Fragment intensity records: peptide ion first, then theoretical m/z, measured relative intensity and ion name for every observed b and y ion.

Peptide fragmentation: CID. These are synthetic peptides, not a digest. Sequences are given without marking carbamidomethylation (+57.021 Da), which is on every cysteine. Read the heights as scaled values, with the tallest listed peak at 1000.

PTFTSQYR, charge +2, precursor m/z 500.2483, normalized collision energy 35
- 175.12 [20] [y1]
- 199.11 [240] [b2]
- 327.66 [160] [y5++]
- 338.18 [90] [y2]
- 346.18 [50] [b3]
- 401.20 [40] [y6++]
- 447.22 [90] [b4]
- 451.72 [20] [y7++]
- 466.24 [80] [y3]
- 534.26 [20] [b5]
- 553.27 [300] [y4]
- 654.32 [440] [y5]
- 662.31 [30] [b6]
- 801.39 [1000] [y6]
- 825.38 [10] [b7]
- 902.44 [260] [y7]

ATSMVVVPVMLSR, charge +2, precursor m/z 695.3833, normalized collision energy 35
- 262.15 [30] [y2]
- 375.24 [20] [y3]
- 391.16 [40] [b4]
- 401.24 [30] [y7++]
- 490.23 [260] [b5]
- 500.30 [30] [y9++]
- 506.28 [30] [y4]
- 565.82 [20] [y10++]
- 589.30 [330] [b6]
- 605.34 [20] [y5]
- 609.34 [40] [y11++]
- 659.86 [70] [y12++]
- 702.40 [880] [y6]
- 785.42 [10] [b8]
- 801.47 [690] [y7]
- 884.49 [20] [b9]
- 900.53 [1000] [y8]
- 999.60 [210] [y9]
- 1015.53 [20] [b10]
- 1128.62 [30] [b11]
- 1130.64 [20] [y10]
- 1215.65 [20] [b12]
- 1217.67 [20] [y11]

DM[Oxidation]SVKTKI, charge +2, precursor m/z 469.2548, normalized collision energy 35
- 260.20 [107] [y2]
- 263.07 [447] [b2]
- 338.22 [89] [y6++]
- 350.10 [125] [b3]
- 361.24 [232] [y3]
- 403.71 [661] [b7++]
- 411.74 [1000] [y7++]
- 449.17 [107] [b4]
- 489.34 [339] [y4]
- 577.27 [36] [b5]
- 588.41 [196] [y5]
- 675.44 [946] [y6]
- 678.31 [214] [b6]
- 806.41 [303] [b7]

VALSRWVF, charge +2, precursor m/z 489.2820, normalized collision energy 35
- 166.09 [380] [y1]
- 171.11 [130] [b2]
- 265.15 [70] [y2]
- 284.20 [70] [b3]
- 357.21 [20] [b6++]
- 371.23 [30] [b4]
- 404.23 [400] [y6++]
- 406.74 [700] [b7++]
- 451.23 [40] [y3]
- 527.33 [50] [b5]
- 607.34 [40] [y4]
- 694.37 [220] [y5]
- 713.41 [160] [b6]
- 807.45 [470] [y6]
- 812.48 [1000] [b7]